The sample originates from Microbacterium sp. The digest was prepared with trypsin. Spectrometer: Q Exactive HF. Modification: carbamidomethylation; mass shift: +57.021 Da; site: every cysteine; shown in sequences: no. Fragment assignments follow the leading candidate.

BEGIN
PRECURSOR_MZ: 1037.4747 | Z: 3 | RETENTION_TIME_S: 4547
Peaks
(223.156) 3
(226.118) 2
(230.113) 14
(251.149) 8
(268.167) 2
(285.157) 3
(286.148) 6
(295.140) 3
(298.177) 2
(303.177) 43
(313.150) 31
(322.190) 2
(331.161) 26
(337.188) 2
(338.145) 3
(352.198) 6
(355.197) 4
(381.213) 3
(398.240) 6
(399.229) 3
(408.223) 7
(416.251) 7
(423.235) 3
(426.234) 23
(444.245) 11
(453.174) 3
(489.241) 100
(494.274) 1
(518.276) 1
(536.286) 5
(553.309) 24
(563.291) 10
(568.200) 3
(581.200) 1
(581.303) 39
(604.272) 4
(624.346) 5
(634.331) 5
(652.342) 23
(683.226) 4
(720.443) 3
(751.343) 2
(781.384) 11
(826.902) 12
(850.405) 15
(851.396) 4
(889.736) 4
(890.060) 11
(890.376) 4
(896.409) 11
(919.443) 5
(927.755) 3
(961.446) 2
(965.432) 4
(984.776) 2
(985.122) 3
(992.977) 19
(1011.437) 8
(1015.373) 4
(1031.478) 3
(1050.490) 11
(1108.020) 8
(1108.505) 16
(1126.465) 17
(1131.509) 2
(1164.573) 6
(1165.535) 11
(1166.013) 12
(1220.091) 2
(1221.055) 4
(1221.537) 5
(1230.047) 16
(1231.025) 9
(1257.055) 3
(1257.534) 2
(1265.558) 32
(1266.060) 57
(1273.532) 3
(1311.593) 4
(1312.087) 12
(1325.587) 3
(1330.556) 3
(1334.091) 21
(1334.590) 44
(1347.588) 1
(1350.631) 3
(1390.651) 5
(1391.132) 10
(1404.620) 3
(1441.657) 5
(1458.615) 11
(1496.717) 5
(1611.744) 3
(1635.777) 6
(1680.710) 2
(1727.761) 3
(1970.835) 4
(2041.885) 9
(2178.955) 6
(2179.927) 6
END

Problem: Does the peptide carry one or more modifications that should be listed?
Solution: No, none.

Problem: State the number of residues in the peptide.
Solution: A total of 28 residues.

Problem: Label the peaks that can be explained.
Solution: 223.156 = internal LH-CO, 226.118 = internal QP, 230.113 = b(3), 251.149 = internal LH, 286.148 = y(2)-NH3, 303.177 = y(2), 313.150 = b(4)-H2O, 322.190 = internal LHA, 331.161 = b(4), 338.145 = internal HAE, 352.198 = internal TLH, 416.251 = a(5), 423.235 = internal ATLH, 426.234 = b(5)-H2O, 444.245 = b(5), 453.174 = internal HAED, 489.241 = y(4), 553.309 = a(6), 563.291 = b(6)-H2O, 581.303 = b(6), 604.272 = y(5), 624.346 = a(7), 634.331 = b(7)-H2O, 652.342 = b(7), 751.343 = y(6), 781.384 = b(8), 826.902 = y(14)++, 850.405 = y(7), 896.409 = b(9), 919.443 = y(16)++, 965.432 = y(8), 992.977 = y(17)++, 1011.437 = b(10), 1031.478 = parent-H2O+++, 1050.490 = y(18)++, 1126.465 = b(11), 1221.537 = y(21)-NH3++, 1230.047 = y(21)++, 1257.055 = y(22)-NH3++, 1265.558 = y(22)++, 1266.060 = y(22)++ iso1, 1273.532 = b(12), 1311.593 = b(24)++, 1312.087 = b(24)++ iso1, 1325.587 = y(23)-NH3++, 1330.556 = b(13), 1334.091 = y(23)++, 1334.590 = y(23)++ iso1, 1404.620 = b(26)++, 1458.615 = b(14), 1635.777 = y(14)-NH3

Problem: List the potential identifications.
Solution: SAATLHAEDDDFGQPGTLYRDVFDGEQR
Probability: 99%

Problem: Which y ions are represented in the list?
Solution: y2, y4, y5, y6, y7, y8, y14, y16, y17, y18, y21, y22 and y23.

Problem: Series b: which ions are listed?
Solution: b3, b4, b5, b6, b7, b8, b9, b10, b11, b12, b13, b14, b24 and b26.